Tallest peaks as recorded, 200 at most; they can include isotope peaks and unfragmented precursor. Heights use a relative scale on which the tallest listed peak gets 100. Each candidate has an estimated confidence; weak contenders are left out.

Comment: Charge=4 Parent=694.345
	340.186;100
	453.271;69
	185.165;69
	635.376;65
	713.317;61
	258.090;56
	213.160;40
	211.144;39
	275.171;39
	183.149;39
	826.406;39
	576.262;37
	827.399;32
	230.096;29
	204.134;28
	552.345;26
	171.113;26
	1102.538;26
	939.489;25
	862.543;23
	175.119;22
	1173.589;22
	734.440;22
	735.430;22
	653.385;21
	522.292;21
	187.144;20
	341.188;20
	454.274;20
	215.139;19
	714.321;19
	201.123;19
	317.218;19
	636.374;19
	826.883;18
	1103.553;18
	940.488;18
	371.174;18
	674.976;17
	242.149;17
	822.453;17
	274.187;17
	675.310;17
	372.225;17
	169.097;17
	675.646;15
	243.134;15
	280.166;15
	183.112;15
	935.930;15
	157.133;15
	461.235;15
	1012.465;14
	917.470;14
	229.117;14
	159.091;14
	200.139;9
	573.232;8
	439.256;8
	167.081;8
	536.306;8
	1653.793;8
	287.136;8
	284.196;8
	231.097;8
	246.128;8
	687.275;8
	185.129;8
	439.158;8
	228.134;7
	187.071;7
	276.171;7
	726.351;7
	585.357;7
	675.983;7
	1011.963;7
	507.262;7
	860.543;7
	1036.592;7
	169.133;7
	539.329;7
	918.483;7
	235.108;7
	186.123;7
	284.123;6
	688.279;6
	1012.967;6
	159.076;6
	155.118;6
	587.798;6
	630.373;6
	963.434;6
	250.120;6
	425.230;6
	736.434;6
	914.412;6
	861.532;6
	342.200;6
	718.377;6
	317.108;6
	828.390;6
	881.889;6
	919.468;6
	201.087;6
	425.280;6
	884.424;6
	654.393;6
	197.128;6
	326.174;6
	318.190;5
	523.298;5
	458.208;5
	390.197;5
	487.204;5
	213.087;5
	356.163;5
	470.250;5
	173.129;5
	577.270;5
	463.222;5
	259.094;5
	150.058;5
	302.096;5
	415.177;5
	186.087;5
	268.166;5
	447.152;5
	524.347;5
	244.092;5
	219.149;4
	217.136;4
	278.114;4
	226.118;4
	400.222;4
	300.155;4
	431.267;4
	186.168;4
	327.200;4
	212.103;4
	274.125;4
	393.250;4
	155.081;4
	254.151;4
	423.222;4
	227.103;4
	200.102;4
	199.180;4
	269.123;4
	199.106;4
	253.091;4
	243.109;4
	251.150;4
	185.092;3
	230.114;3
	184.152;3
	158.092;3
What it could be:
#1 PLEIVTVPC(cam)LSDNYAYLIHDADAGK, 0.99
Mods: carbamidomethylation on C9
Molecular formula: C124H192N30O40S
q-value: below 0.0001
Protein match: Hydroxyacylglutathione hydrolase (gloB, Q5LNN5)
Protein positions: 2-26
Species: Ruegeria pomeroyi
Neutral mass: 2773.351 Da
Fragment ions: DA-CO internal = 159.076 | VP-CO internal = 169.133 | VT-CO internal = 173.129 | VT-H2O internal = 183.112 | a2 = 183.149 | a2 iso1 = 184.152 | IV-CO internal = 185.165 | y2-H2O = 186.123 | IV-CO internal iso1 = 186.168 | DA internal = 187.071 | VP internal = 197.128 | VT internal = 201.123 | y2 = 204.134 | b2 = 211.144 | IV internal = 213.160 | LE-CO internal = 215.139 | PC(cam)-CO internal = 230.096 | PC(cam)-CO internal iso1 = 231.097 | YA internal = 235.108 | LE internal = 243.134 | DAG internal = 244.092 | NY-CO internal = 250.120 | IH internal = 251.150 | HD internal = 253.091 | PC(cam) internal = 258.090 | PC(cam) internal iso1 = 259.094 | y3 = 275.171 | NY internal = 278.114 | DAD internal = 302.096 | SDN internal = 317.108 | b3 = 340.186 | b3 iso1 = 341.188 | EIV internal = 342.200 | PC(cam)L internal = 371.174 | y4 = 390.197 | HDAD internal = 439.158 | b4 = 453.271 | b4 iso1 = 454.274 | TVPC(cam) internal = 458.208 | y5 = 461.235 | y9 2+ = 470.250 | PC(cam)LSD internal = 573.232 | y6 = 576.262 | y6 iso1 = 577.270 | b6-H2O = 635.376 | b6-H2O iso1 = 636.374 | b6 = 653.385 | b6 iso1 = 654.393 | y18 3+ = 674.976 | y18 3+ iso1 = 675.310 | y18 3+ iso2 = 675.646 | y18 3+ iso3 = 675.983 | PC(cam)LSDN internal = 687.275 | PC(cam)LSDN internal iso1 = 688.279 | y7 = 713.317 | y7 iso1 = 714.321 | b7-H2O = 734.440 | y8 = 826.406 | y15 2+ = 826.883 | y9 = 939.489 | y9 iso1 = 940.488 | y17 2+ = 963.434 | y18 2+ = 1011.963 | y18 2+ iso1 = 1012.465 | y18 2+ iso2 = 1012.967 | y11 = 1173.589

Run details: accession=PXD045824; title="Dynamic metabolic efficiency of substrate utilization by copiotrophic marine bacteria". The study's record names Alteromonas macleodii and Ruegeria pomeroyi DSS-3. The sample: strain: DSS-3; material: cells; medium: acetate. Cleaved with trypsin. The mass spectrometer used for acquisition was Orbitrap Fusion.